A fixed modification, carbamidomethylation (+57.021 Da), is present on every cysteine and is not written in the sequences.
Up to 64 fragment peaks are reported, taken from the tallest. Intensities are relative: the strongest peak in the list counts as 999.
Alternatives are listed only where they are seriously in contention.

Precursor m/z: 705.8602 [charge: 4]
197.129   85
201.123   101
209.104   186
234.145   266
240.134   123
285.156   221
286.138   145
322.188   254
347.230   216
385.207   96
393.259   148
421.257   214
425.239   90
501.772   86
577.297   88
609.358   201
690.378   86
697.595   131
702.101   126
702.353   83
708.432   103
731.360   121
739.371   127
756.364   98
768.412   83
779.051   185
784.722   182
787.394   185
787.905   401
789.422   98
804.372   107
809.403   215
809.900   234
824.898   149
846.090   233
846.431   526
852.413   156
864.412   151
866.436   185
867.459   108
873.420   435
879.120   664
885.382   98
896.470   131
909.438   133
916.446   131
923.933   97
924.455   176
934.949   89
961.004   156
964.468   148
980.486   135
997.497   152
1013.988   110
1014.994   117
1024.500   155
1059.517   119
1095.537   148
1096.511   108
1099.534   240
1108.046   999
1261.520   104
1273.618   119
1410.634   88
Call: GQVLAHPASITPHTHFECEVYVLSK
Certainty: 0.99
Mass error: +1.8 ppm; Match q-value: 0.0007; From protein: Elongation factor Tu (tuf, A0A9E4KHZ6); Residues: 292-316; Neutral mass: 2819.412 Da
Assignments: 1108.046 = y19^2+; 879.120 = y23^3+; 846.431 = y22^3+ iso1; 873.420 = y14^2+; 234.145 = y2; 322.188 = int LAH; 1099.534 = y19-NH3^2+; 846.090 = y22^3+; 285.156 = b3; 347.230 = y3; 421.257 = int VLAH; 609.358 = y5; 209.104 = int AH; 784.722 = y20^3+; 997.497 = y8; 864.412 = y14-H2O^2+; 824.898 = y13^2+; 980.486 = y16^2+; 1059.517 = y18^2+; 1273.618 = y10; 1014.994 = y17-H2O^2+; 708.432 = y6; 201.123 = int SI; 756.364 = y12^2+; 923.933 = y15^2+

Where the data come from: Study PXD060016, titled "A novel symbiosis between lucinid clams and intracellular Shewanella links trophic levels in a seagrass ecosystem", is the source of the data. Gill proteins extracted in SDT buffer and digested with trypsin by FASP; 800 ng of peptides separated on a 75 cm C18 column with a 140 min gradient; Q Exactive HF data-dependent top-15 HCD acquisition. Sample conditions: organism: Loripes orbiculatus with symbionts (Candidatus Thiodiazotropha taylori, Shewanella sp.); material: gill tissue; setting: intertidal seagrass sediment. enzyme=trypsin. Measured on Q Exactive HF (HCD).